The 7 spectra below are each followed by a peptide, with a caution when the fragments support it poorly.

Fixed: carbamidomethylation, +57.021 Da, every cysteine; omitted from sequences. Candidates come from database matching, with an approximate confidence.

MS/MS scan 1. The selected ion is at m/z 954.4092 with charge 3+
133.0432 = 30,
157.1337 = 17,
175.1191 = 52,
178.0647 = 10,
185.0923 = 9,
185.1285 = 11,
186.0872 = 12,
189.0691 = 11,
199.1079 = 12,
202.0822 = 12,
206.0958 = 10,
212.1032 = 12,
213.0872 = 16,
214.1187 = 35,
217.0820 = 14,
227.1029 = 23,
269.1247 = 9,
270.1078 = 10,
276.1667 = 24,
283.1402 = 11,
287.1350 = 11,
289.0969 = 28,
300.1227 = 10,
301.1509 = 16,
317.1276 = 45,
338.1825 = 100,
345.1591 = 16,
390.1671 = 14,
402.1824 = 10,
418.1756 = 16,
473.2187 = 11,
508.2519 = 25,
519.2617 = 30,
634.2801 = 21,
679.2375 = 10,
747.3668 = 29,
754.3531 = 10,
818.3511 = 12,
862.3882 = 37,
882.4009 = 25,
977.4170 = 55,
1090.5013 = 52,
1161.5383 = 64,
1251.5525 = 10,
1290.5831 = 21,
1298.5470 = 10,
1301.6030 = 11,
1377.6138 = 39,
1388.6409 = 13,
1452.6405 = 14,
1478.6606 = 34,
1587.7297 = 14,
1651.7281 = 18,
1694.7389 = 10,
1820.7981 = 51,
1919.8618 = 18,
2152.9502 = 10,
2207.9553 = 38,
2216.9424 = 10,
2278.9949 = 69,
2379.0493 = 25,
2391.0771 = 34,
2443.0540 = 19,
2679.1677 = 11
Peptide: MGQTPEYECIAQSGPQHQAM[Oxidation]FDYR isolated at M+1
Estimated probability: 90%
Alternatives: none in contention
Annotation: y2 = 338.18 | y1 = 175.12 | b3 = 317.13 | immonium C(cam) = 133.04 | y20-CH4SO = 2379.05 | y20 = 2443.05 | y14 = 1651.73 | int(CIA) = 345.16 | b4 = 418.18 | y14-CH4SO = 1587.73 | int(PEY) = 390.17 | y12 = 1452.64 | y12-CH4SO = 1388.64 | y6 = 818.35 | int(CIAQ) = 473.22 | int(GQT) = 287.14 | int(GPQ) = 283.14 | y11-CH4SO = 1301.60 | b2 = 189.07 | y6-CH4SO = 754.35 | y18 = 2216.94 | y18-CH4SO = 2152.95 | int(PEYEC) = 679.24 | int(GQT-H2O) = 269.12

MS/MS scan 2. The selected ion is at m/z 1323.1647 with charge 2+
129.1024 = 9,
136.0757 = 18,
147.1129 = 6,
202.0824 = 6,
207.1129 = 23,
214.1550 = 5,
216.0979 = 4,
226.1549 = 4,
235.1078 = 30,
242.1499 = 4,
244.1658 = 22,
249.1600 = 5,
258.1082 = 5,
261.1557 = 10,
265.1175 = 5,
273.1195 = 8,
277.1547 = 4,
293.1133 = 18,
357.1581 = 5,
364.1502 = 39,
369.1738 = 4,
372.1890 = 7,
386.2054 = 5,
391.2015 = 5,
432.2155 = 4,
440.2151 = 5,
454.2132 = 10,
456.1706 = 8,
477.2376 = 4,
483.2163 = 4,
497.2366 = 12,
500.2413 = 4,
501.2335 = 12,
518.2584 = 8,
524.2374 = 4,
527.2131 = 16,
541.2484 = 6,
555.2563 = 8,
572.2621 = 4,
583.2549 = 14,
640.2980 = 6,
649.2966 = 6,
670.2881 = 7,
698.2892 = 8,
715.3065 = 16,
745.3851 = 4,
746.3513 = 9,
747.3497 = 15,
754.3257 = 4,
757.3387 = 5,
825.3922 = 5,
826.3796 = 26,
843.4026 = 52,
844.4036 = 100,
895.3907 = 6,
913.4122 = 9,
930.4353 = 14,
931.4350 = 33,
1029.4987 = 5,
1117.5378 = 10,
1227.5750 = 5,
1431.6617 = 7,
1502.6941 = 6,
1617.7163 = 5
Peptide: QISQGLQNEIQEYQQLNSNSVPK
Estimated probability: 60%
Alternatives: other 40%
Annotation: y2 = 244.17 | immonium Y = 136.08 | b5-NH3 = 497.24 | y1-H2O = 129.10 | y1 = 147.11 | a2 = 214.16 | b4-NH3 = 440.22 | y2-H2O = 226.15 | y7 = 745.39 | b2 = 242.15

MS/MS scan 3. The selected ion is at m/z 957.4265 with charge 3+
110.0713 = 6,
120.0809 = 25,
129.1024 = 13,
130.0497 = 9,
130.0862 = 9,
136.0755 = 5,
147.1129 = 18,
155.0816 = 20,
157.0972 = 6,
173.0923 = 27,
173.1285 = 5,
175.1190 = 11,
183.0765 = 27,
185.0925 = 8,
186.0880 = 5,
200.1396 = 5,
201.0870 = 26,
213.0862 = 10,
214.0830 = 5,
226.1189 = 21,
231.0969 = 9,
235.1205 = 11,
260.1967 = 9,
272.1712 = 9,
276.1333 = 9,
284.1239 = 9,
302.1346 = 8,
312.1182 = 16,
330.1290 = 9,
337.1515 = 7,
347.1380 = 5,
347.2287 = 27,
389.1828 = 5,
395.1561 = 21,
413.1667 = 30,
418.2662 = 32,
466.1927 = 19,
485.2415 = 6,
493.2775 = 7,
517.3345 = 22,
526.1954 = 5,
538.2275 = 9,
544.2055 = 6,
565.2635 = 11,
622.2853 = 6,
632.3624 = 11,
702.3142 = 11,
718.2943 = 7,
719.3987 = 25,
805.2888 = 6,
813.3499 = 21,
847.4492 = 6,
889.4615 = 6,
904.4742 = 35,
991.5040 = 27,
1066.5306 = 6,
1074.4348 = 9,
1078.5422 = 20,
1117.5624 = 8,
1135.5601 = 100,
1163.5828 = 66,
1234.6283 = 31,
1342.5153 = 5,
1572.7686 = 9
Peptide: EAETMNM[Oxidation]PHTSDFQVGSSGQSDVASLK isolated at M+1
Estimated probability: 90%
Alternatives: EAETM[Oxidation]NMPHTSDFQVGSSGQSDVASLK isolated at M+1 5%
These differ only in where the modification sits.
Annotation under the best match: y12 = 1135.56 | y9 = 904.47 | y4 = 418.27 | y13 = 1234.63 | b4-H2O = 413.17 | b2-H2O = 183.08 | y3 = 347.23 | y10 = 991.50 | a2 = 173.09 | b2 = 201.09 | y7 = 719.40 | immonium F = 120.08 | y5 = 517.33 | y11 = 1078.54 | y1 = 147.11 | b3-H2O = 312.12 | y1-H2O = 129.10 | int(PH) = 235.12 | y6 = 632.36 | int(ET-H2O) = 213.09 | y1-NH3 = 130.09 | int(ET) = 231.10 | b3 = 330.13 | y2 = 260.20 | int(PHTSD) = 538.23 | int(FQ) = 276.13 | a3 = 302.13 | b5-H2O = 544.21 | b7-H2O = 805.29 | y8 = 847.45 | int(VG) = 157.10 | immonium H = 110.07 | int(TMN) = 347.14 | int(GQ) = 186.09 | b12-H2O = 1342.52

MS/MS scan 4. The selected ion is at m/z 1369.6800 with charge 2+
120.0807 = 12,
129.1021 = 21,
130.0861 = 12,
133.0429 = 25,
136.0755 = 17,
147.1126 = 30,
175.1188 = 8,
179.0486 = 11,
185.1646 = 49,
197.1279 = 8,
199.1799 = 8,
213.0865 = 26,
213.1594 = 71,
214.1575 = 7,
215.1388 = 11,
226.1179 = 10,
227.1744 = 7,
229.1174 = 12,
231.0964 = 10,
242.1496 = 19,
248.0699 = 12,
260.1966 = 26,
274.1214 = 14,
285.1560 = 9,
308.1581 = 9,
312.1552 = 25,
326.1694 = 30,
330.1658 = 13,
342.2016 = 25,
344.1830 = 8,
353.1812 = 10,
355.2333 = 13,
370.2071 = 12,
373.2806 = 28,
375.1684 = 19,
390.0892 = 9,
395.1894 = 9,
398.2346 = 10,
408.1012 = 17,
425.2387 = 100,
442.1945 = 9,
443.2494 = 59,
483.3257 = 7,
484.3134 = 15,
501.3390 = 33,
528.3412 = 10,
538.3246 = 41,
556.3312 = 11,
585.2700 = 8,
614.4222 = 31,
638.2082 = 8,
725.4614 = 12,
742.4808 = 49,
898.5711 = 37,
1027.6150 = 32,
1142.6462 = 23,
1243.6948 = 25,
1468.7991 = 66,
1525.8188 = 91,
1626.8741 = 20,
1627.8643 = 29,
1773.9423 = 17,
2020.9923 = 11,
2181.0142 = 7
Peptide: IVETICSCFTGPQTDEGVQLQIIK isolated at M+2
Estimated probability: 99%
Alternatives: none in contention
Annotation: b4-H2O = 425.24 | y14 = 1525.82 | b2 = 213.16 | y13 = 1468.80 | b4 = 443.25 | a2 = 185.16 | y6 = 742.48 | b5-H2O = 538.32 | y8 = 898.57 | y4 = 501.34 | y9 = 1027.62 | y5 = 614.42 | int(ETI-H2O) = 326.17 | y1 = 147.11 | y15 M+1 = 1627.86 | y3 = 373.28 | int(ET-H2O) = 213.09 | y2 = 260.20 | b3 = 342.20 | immonium C(cam) = 133.04 | int(VET-H2O) = 312.16 | y11 = 1243.69 | y10 = 1142.65 | y1-H2O = 129.10 | y15 = 1626.87 | int(TIC) = 375.17 | int(QL) = 242.15 | y16 = 1773.94 | int(CSC) = 408.10 | y4-NH3 = 484.31 | int(IC) = 274.12 | int(LQI) = 355.23 | int(VET) = 330.17 | int(CS) = 248.07 | int(QLQ) = 370.21 | y6-NH3 = 725.46 | y1-NH3 = 130.09 | int(VE) = 229.12 | immonium F = 120.08 | y18 = 2020.99 | b5 = 556.33 | int(TI) = 215.14 | a5 = 528.34 | int(ET) = 231.10 | int(PQ) = 226.12 | int(CSC-H2O) = 390.09 | int(GVQ) = 285.16 | int(PQTD) = 442.19 | int(TI-H2O) = 197.13 | int(II-CO) = 199.18 | int(ETI) = 344.18 | int(II) = 227.17 | y4-H2O = 483.33 | y19 = 2181.01

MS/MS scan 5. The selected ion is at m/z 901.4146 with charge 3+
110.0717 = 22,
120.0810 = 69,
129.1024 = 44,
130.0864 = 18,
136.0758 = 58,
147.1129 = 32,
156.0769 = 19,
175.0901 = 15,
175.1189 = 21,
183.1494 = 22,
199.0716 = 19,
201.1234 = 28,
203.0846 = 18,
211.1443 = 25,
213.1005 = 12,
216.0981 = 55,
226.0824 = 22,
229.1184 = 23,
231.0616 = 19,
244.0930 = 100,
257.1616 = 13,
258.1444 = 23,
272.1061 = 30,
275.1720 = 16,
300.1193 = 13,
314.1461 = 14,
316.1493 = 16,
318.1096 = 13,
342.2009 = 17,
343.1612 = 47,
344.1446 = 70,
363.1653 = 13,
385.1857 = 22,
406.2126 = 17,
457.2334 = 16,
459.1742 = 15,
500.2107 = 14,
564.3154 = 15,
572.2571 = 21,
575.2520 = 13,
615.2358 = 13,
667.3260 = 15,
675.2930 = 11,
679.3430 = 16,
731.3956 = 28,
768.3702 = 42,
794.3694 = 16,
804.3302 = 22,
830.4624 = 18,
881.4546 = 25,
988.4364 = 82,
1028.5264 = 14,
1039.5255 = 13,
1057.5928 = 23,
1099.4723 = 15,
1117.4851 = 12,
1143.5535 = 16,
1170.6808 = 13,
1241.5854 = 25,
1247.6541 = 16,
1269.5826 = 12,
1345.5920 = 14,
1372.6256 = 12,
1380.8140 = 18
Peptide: NEVFQFDHEPSDIDFLTNFMQK isolated at M+1
Estimated probability: 90%
Alternatives: none in contention
Annotation: b2 = 244.09 | int(DID) = 344.14 | immonium F = 120.08 | a2 = 216.10 | b3 = 343.16 | y1-H2O = 129.10 | y6 = 768.37 | y1 = 147.11 | y7 = 881.45 | y2-NH3 = 258.14 | immonium H = 110.07 | b2-H2O = 226.08 | y1-NH3 = 130.09 | y3 = 406.21 | y9 = 1143.55 | int(SDI) = 316.15 | y2 = 275.17 | y5 = 667.33 | y8 = 1028.53 | int(PSD) = 300.12 | int(TNF) = 363.17 | y2-H2O = 257.16

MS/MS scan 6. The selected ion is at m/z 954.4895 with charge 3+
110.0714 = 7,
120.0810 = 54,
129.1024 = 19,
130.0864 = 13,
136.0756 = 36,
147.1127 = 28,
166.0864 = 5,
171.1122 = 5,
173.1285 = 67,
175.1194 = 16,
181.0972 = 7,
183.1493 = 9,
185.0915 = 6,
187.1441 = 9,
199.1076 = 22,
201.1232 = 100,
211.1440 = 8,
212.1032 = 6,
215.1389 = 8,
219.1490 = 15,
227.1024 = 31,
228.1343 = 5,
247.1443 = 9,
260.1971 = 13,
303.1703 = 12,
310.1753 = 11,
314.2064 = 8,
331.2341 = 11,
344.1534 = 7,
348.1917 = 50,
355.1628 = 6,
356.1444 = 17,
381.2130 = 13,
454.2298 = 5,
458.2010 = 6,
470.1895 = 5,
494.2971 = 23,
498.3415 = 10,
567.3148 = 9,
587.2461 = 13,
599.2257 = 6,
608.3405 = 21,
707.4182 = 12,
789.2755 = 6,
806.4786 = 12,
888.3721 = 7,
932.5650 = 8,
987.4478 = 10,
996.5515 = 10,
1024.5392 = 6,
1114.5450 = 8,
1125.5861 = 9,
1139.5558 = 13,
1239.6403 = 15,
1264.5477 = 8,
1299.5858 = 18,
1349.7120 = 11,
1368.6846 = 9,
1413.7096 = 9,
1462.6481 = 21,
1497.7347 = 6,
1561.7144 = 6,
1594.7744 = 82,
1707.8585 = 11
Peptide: LPEGAVIDYSSLTTPTTDNVHIM[Oxidation]LEK isolated at M+1
Estimated probability: 60%
Alternatives: other 40%
Annotation: immonium Y = 136.08 | y1 = 147.11 | y1-H2O = 129.10 | y1-NH3 = 130.09 | y12-CH4SO = 1349.71 | b6 = 567.31 | y12 = 1413.71 | a2 = 183.15 | b2 = 211.14 | y9 = 1114.55 | immonium H = 110.07 | y13-NH3 = 1497.73

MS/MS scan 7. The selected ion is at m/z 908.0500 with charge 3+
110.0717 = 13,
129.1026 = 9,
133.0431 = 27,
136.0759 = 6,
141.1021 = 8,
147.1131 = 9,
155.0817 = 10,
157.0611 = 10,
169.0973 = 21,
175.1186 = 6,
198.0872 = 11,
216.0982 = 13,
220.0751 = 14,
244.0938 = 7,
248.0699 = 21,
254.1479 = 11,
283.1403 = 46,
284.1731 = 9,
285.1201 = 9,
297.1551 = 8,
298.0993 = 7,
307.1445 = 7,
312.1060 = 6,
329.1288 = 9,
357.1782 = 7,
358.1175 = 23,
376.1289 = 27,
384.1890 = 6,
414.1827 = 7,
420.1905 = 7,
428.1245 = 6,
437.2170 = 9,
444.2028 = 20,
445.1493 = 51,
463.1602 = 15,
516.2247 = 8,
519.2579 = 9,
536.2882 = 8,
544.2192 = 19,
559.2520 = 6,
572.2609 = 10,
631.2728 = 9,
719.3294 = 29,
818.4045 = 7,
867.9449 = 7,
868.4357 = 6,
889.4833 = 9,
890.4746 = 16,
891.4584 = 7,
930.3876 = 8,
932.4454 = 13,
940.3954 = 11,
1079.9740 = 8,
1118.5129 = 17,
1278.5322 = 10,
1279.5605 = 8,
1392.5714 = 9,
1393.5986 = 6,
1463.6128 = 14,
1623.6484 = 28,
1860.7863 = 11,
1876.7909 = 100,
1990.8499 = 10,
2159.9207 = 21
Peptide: CSQSVPAN[Deamidated]PGVCANCGENVFQCHK isolated at M+1
Estimated probability: 65%
Alternatives: CSQSVPANPGVCANCGENVFQCHK isolated at M+2 25%
A deamidated peptide is hard to tell from a heavier isotope of the unmodified one.
Annotation under the best match: y16 = 1876.79 | b4-H2O = 445.15 | y5 = 719.33 | y13 = 1623.65 | a1 = 133.04 | b3 = 376.13 | b3-H2O = 358.12 | int(PA) = 169.10 | b2 = 248.07 | y19 = 2159.92 | y3 = 444.20 | b5-H2O = 544.22 | y9 = 1118.51 | b4 = 463.16 | a2 = 220.08 | y12 = 1463.61 | y7 = 932.45 | int(SQ) = 216.10 | immonium H = 110.07 | int(SQ-H2O) = 198.09 | int(PGV) = 254.15 | y4 = 572.26 | y10 = 1278.53 | int(PG) = 155.08 | y2 = 284.17 | y1 = 147.11 | y11 = 1392.57 | y1-H2O = 129.10 | int(PA-CO) = 141.10 | y16-NH3++ = 930.39 | int(PGVC) = 414.18 | int(CH) = 298.10 | y6 = 818.40 | int(EN) = 244.09

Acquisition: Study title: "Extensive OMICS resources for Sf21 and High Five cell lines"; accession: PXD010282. Species in the dataset: Spodoptera frugiperda and Trichoplusia ni. The sample was digested using trypsin. Where isotope peaks gave a fragment's charge, it was converted to its singly charged m/z.